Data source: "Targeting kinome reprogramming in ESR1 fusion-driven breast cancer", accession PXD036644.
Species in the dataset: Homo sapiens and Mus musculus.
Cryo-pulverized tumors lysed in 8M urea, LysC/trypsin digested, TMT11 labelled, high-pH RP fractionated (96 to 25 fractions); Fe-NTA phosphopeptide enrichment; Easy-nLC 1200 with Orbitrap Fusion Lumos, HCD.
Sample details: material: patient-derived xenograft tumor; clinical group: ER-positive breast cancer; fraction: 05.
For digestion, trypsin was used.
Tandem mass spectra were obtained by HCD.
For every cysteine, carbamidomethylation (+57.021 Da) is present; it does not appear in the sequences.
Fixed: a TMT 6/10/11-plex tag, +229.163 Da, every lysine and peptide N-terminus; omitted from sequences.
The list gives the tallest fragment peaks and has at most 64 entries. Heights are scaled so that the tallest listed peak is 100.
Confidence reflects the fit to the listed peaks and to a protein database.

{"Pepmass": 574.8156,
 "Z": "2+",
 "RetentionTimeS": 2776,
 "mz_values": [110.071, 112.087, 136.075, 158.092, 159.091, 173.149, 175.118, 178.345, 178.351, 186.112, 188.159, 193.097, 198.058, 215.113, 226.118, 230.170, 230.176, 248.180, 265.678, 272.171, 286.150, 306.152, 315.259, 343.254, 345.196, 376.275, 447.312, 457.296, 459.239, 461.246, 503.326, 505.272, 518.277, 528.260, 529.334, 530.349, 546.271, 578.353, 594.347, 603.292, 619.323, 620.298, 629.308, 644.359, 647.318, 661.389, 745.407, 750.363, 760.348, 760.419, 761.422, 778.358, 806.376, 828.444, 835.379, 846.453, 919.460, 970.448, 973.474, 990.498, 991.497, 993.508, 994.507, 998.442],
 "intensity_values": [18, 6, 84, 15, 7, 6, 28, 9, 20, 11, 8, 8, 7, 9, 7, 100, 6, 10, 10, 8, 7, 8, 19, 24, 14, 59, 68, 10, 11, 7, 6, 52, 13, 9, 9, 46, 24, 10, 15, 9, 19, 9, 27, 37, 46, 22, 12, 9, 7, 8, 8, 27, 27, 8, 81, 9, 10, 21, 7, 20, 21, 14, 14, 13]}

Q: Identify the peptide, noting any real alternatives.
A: IWDTTAGR
Reliability: 0.99

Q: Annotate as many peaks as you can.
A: {"112.087": "immonium R-NH3", "158.092": "y1-NH3", "159.091": "immonium W", "175.118": "y1", "215.113": "y2-NH3", "230.170": "intact tag", "286.150": "y3-NH3", "315.259": "a1", "343.254": "b1", "505.272": "y5", "529.334": "b2", "620.298": "y6", "644.359": "b3", "745.407": "b4", "806.376": "y7", "828.444": "b5-H2O", "846.453": "b5"}

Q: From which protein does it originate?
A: Notchless protein homolog 1 (NLE1, Q9NVX2, Homo sapiens), residues 230 to 237.

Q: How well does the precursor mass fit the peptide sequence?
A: The error is -1.9 ppm relative to the theoretical m/z of 574.8167.

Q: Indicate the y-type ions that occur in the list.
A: y1, y5, y6 and y7.

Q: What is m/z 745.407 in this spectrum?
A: The peak at m/z 745.407 belongs to b4, i.e. the first 4 residues (IWDT), charge 1+.